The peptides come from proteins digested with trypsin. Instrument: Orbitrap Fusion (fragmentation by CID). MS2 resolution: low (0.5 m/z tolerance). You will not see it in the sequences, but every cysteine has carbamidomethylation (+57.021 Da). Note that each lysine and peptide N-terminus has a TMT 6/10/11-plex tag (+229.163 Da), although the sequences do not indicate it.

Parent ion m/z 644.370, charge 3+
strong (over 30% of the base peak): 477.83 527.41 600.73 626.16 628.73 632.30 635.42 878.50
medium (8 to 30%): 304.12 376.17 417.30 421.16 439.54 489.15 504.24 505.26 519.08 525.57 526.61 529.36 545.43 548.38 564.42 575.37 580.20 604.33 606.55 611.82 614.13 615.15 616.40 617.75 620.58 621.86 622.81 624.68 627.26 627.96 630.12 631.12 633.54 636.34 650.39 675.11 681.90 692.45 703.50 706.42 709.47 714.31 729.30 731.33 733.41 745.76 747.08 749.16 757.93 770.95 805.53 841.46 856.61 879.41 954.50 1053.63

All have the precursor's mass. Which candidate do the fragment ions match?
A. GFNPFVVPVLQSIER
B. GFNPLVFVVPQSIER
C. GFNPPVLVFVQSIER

GFNPPVLVFVQSIER, labeled C. Count of matched b and y ions: 8 for A, 8 for B and 15 for C.

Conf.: near certain
Fragment ions:
mz,ion
304.12,y2
417.30,y3
504.24,y4
632.30,y5
731.33,y6
878.50,y7
692.45,y12 2+
841.46,b6
954.50,b7
477.83,b7 2+
1053.63,b8
527.41,b8 2+
600.73,b9 2+
650.39,b10 2+
757.93,b12 2+
505.26,y4 M+1
879.41,y7 M+1